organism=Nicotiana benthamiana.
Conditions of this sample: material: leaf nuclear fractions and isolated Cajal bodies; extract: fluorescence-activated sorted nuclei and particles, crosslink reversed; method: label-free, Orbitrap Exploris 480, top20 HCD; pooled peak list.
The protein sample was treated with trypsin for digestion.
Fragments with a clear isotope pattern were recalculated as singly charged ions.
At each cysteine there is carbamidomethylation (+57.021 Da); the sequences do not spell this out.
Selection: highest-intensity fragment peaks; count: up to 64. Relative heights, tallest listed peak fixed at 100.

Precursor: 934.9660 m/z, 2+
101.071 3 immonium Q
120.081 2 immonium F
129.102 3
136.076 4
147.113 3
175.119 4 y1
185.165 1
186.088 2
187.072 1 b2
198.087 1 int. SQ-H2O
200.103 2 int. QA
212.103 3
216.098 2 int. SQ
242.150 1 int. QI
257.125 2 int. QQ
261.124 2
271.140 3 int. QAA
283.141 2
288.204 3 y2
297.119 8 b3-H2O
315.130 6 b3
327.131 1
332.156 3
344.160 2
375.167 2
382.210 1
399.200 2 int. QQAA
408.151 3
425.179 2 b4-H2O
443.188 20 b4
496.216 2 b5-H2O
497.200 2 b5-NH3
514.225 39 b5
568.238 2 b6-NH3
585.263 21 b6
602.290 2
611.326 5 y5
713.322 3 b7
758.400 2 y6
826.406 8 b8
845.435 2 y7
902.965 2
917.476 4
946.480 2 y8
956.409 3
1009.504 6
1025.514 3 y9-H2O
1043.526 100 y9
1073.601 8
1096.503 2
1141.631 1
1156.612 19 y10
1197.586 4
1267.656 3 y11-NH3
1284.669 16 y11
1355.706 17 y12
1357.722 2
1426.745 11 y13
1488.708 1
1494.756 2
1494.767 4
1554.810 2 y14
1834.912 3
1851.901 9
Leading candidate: (ac)-GSQQAAQIPTSFGHELR (0.99)
Chemical formula: C80H125N25O27
Theoretical neutral mass: 1867.9177 Da
Explained intensity: 79%
Backbone bonds with an ion: 13 of 16
Protein: Transcription elongation factor SPT4 homolog (LOC104239638, A0A1U7XNZ3)
Residues: 2-18
Precursor neutral mass: 1867.917 Da